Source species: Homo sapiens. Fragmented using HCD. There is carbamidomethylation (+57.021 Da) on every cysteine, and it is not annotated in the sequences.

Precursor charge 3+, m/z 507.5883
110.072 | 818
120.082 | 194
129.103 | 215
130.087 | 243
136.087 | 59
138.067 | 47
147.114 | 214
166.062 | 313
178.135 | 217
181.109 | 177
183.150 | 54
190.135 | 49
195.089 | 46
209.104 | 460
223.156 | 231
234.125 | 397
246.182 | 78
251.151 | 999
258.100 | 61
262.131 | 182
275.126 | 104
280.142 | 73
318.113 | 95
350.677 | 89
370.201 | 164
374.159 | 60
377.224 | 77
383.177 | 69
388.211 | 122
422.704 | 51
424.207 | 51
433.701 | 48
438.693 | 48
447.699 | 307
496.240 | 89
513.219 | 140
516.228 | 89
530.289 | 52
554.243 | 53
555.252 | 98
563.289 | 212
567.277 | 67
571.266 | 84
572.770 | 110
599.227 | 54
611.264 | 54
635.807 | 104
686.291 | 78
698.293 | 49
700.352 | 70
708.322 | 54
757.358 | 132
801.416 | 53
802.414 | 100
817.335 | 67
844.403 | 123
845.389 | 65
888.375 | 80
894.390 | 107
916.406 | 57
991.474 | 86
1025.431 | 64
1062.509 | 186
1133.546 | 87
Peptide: LHHAAFSGHGEMVK (99%)
Modifications: none; Theoretical neutral mass: 1519.7354 Da; Precursor mass error: +5.0 ppm; Explained intensity: 63%; Bond coverage: 10 of 13; Protein's organism: Homo sapiens; Observed mass: 1519.743 Da; Residues whose order the peaks leave open: L1-H2, S7-G8, G10-E11
What each peak is:
| m/z | ion |
|---|---|
| 251.15 | b2+ |
| 110.07 | H immonium |
| 209.10 | int(HA) |
| 130.09 | y1-NH3+ |
| 223.16 | a2+ |
| 129.10 | y1-H2O+ |
| 147.11 | y1+ |
| 563.29 | y5+ |
| 120.08 | F immonium |
| 1062.51 | y10+ |
| 181.11 | int(HA-CO) |
| 370.20 | b3-H2O+ |
| 844.40 | y8+ |
| 388.21 | b3+ |
| 572.77 | b11++ |
| 275.13 | int(HH) |
| 635.81 | y12++ |
| 318.11 | int(GEM) |
| 496.24 | y9++ |
| 350.68 | y6++ |
| 1133.55 | y11+ |
| 991.47 | y9+ |
| 246.18 | y2+ |
| 377.22 | y3+ |
| 280.14 | int(HAA) |
| 700.35 | y6+ |
| 567.28 | y11++ |
| 530.29 | b5+ |
| 424.21 | y12+++ |
| 422.70 | y8++ |
| 195.09 | int(GH) |